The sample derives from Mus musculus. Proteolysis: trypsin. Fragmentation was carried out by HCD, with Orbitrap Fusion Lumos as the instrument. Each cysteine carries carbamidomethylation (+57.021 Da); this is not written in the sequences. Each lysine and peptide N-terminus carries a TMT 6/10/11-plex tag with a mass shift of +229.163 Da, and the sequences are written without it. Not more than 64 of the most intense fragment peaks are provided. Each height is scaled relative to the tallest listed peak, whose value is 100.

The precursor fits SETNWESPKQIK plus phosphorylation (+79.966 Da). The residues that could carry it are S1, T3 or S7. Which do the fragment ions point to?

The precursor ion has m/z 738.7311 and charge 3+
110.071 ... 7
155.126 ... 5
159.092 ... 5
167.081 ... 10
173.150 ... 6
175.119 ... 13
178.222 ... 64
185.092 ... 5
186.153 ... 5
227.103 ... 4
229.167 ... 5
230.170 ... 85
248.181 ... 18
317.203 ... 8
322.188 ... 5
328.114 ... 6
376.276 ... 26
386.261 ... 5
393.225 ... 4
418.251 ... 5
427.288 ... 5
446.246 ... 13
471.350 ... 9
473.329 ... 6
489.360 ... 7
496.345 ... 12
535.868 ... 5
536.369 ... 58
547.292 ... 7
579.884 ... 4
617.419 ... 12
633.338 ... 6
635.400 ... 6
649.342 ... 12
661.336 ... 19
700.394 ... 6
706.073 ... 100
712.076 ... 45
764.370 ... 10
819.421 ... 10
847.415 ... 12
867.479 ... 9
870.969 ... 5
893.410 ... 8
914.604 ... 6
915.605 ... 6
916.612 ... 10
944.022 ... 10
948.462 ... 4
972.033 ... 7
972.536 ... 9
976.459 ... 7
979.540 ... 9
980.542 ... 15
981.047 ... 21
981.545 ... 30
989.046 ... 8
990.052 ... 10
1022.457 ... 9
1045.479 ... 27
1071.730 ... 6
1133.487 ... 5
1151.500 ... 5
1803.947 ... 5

S7 carries the modification: SETNWES(+79.97)PKQIK. The observation of b_3+ at 547.292, b_4+ at 661.336 and b_5+ at 847.415 is consistent with S7 and inconsistent with T3. Compatible with b_2+ at 446.246, b_4+ at 661.336 and b_5+ at 847.415: S7. Not compatible: S1.

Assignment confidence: 99%
What each peak is:
| m/z | ion |
|---|---|
| 159.092 | immonium W |
| 230.170 | whole tag |
| 317.203 | b_1+ |
| 376.276 | y_1+ |
| 418.251 | a_2+ |
| 446.246 | b_2+ |
| 471.350 | y_2-H2O+ |
| 489.360 | y_2+ |
| 536.369 | y_5++ |
| 547.292 | b_3+ |
| 617.419 | y_3+ |
| 633.338 | a_4+ |
| 635.400 | y_7-H3PO4++ |
| 661.336 | b_4+ |
| 706.073 | parent-H3PO4+++ |
| 819.421 | a_5+ |
| 847.415 | b_5+ |
| 870.969 | b_11-H3PO4++ |
| 948.462 | a_6+ |
| 976.459 | b_6+ |
| 1045.479 | b_7-H3PO4+ |
| 1071.730 | y_5+ |